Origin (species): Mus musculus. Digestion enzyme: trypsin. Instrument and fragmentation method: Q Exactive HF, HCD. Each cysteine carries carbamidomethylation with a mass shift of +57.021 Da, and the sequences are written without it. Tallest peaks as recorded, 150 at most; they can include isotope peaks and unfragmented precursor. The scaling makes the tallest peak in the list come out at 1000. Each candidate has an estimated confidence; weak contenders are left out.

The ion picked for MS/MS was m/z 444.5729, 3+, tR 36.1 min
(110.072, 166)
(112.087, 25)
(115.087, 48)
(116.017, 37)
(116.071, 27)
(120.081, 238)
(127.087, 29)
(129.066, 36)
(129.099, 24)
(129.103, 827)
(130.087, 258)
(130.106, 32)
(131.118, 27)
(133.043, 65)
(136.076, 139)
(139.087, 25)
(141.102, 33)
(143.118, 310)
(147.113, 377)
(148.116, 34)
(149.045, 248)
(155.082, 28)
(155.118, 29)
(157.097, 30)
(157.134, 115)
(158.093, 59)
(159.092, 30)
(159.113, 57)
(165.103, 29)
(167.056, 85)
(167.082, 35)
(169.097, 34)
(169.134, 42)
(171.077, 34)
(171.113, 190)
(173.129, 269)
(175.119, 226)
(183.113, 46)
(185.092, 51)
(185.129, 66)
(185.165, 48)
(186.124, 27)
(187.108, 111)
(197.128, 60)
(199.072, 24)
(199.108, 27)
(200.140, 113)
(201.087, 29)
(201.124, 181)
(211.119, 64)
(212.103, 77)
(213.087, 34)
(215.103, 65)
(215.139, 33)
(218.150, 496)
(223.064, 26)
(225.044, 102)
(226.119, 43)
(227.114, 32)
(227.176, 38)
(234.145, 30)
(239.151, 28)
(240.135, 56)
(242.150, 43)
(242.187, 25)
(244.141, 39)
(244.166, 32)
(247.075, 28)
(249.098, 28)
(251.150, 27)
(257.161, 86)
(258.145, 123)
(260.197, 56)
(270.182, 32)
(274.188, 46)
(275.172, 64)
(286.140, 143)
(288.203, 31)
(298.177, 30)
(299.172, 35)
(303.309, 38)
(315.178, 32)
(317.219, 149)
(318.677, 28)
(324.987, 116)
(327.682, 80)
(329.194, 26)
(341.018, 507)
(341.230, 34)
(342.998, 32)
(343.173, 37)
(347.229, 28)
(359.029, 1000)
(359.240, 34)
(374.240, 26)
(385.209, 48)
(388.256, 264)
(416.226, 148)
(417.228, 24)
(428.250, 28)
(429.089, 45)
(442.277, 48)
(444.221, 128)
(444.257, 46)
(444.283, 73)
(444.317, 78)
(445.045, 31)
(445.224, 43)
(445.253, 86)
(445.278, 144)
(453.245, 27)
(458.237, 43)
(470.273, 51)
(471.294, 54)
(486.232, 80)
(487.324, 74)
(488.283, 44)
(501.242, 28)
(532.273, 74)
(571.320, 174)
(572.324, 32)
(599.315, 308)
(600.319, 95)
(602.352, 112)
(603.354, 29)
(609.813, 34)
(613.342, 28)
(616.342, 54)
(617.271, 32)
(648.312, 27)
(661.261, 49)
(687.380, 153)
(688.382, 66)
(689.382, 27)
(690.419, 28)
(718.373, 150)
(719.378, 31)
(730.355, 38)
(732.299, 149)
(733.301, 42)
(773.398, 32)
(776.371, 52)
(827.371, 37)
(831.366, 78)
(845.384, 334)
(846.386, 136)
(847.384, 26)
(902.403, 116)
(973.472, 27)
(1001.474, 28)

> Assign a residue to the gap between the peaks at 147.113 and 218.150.
A gap of 71.037 fits alanine (A), residue mass 71.037.

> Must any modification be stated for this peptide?
No, nothing to report.

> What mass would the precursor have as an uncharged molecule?
(m/z − 1.00728) × 3 = 1330.697 Da.

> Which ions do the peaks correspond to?
147.11	y1 +K
218.15	y2 +A
317.22	y3 +V
159.11	y3(2+)
388.26	y4 +A
487.32	y5 +V
244.17	y5(2+)
602.35	y6 +D
609.81	y11(2+)
185.13	b2 +LA
341.23	b3 +R
470.27	b4 +E
599.32	b5 +E
730.36	b6 +M
845.38	b7 +D
129.10	y1-H2O
130.09	y1-NH3
200.14	y2-H2O
201.12	y2-NH3
973.47	y9-H2O
453.25	b4-NH3
827.37	b7-H2O
157.13	a2
442.28	a4
571.32	a5
242.15	AVA internal
270.18	VAV internal
286.14	DVA internal
385.21	DVAV internal
486.23	AREE internal
112.09	imm R-NH3
130.11	y1-H2O M+1
148.12	y1 M+1
572.32	a5 M+1
600.32	b5 M+1
603.35	y6 M+1
846.39	b7 M+1
847.38	b7 M+2

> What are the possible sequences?
LAREEMDVAVAK
Chance of being right: 99%

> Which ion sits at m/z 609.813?
The ion observed at m/z 609.813 is y11(2+). It represents the last 11 residues (AREEMDVAVAK), charge 2+.

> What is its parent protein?
Bifunctional coenzyme A synthase (Coasy, Q9DBL7), residues 450 to 461.